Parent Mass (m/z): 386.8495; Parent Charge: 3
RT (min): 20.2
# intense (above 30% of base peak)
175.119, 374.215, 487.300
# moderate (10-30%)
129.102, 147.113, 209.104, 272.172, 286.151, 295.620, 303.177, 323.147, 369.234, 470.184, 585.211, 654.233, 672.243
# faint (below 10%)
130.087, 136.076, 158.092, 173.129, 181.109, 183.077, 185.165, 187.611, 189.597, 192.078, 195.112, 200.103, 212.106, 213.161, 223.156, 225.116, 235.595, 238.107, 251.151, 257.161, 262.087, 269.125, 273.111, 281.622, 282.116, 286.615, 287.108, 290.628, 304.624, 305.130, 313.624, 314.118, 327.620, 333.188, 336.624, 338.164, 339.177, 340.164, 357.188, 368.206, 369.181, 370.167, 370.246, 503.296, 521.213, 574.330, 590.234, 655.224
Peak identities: y(1)-NH3 at 158.092, y(1) at 175.119, a(2) at 181.109, y(3)(2+) at 187.611, internal AQ at 200.103, b(2) at 209.104, b(4)(2+) at 235.595, internal NM[+15.9949] at 262.087, y(2)-NH3 at 286.151, y(2) at 303.177, b(3) at 323.147, b(6)-H2O(2+) at 327.620, b(6)(2+) at 336.624, y(3)-NH3 at 357.188, y(3) at 374.215, b(4) at 470.184, y(4) at 487.300, b(5)-CH4SO at 521.213, y(5) at 574.330, b(5) at 585.211, b(6)-H2O at 654.233, b(6) at 672.243
First choice: AHNM[+15.9949]DSLAQR (confidence 99%)
Modified residues: oxidation on M4 | Elemental formula: C45H75N17O17S | Monoisotopic mass: 1157.5248 Da | Error: +1.7 ppm | Backbone bonds with an ion: 8 of 9 | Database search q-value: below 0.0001 | Organism: Bombyx mori | Measured neutral mass: 1157.527 Da

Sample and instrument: Taxon: Bombyx mori. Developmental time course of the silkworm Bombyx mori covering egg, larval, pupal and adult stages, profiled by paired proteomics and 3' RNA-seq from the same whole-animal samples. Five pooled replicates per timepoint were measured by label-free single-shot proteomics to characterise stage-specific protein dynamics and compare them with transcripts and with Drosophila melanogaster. Experimental condition: material: whole animal; time: pupa, day 3 post-pupation; stage: pupa. Digest: trypsin. Instrument: Orbitrap Exploris 480, HCD.